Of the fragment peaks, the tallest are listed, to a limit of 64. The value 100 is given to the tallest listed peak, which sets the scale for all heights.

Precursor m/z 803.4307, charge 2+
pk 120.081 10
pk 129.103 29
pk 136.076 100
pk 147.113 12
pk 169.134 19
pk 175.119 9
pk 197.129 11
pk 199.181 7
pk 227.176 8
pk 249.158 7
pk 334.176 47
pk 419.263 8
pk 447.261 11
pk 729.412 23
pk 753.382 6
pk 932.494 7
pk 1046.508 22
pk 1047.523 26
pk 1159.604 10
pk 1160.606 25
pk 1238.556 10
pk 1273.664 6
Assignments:
  136.08 Y immonium
  334.18 b3
  129.10 y1-18
  729.41 y6
  147.11 y1
  447.26 b4
  1159.60 y10
  419.26 a4
  227.18 int. LL
  199.18 int. LL-28
Ranked matches:
#1 LGYLLDMAPKDLEK	high
PTMs: none; Elemental formula: C73H120N16O22S; Precursor error: -1.0 ppm; Bond coverage: 4 of 13; Neutral mass: 1604.847 Da; Order taken from the database: L1-Y3, L5-A8, P9-E13

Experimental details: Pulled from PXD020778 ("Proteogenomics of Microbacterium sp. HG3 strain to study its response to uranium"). The biological source of the sample is Microbacterium sp. Sample details: strain: HG3. Protease used: trypsin. Mass spectrometer used: Q Exactive HF.